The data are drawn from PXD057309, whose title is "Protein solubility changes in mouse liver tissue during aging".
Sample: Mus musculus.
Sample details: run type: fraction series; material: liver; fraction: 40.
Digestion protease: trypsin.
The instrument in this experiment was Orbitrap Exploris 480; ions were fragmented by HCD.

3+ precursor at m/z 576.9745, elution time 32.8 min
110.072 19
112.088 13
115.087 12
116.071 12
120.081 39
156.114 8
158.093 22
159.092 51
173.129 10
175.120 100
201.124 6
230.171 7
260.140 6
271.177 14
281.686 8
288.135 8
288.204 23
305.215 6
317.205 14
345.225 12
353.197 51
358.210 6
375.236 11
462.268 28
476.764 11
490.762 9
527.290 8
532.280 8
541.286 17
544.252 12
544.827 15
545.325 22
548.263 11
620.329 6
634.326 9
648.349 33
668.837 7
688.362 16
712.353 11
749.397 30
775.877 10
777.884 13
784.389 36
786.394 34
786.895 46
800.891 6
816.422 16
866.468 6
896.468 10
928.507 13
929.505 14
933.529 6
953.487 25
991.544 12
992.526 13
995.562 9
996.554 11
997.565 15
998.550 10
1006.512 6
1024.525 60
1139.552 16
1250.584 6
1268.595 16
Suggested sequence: [TMTpro]-REDAGFTWSSLR
Match confidence: near certain
Modifications: a TMTpro tag on the N-terminus | Molecular formula: C70[13C]7H118N20[15N]2O23 | Error: +5.8 ppm | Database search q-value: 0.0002 | Species: Mus musculus | Measured neutral mass: 1727.902 Da
Assignments: 175.120 [y1]; 1024.525 [y9]; 159.092 [imm(W)]; 353.197 [b3^2]; 120.081 [imm(F)]; 648.349 [y5]; 749.397 [y6]; 462.268 [y4]; 953.487 [y8]; 288.204 [y2]; 158.093 [y1-NH3]; 541.286 [b7^2]; 1268.595 [y11]; 688.362 [b3-NH3]; 816.422 [b5-NH3]; 1139.552 [y10]; 271.177 [y2-NH3]; 112.088 [imm(R-NH3)]; 375.236 [y3]; 712.353 [b10-H2O^2]; 173.129 [int(SL-CO)]; 896.468 [y7]; 490.762 [b6^2]; 634.326 [b8^2]; 288.135 [int(TW)]; 532.280 [b7-H2O^2]; 668.837 [b9-H2O^2]; 1006.512 [y9-H2O]; 358.210 [y3-NH3]; 260.140 [int(TW-CO)]; 201.124 [int(SL)]; 1250.584 [y11-H2O]; 305.215 [tag ion]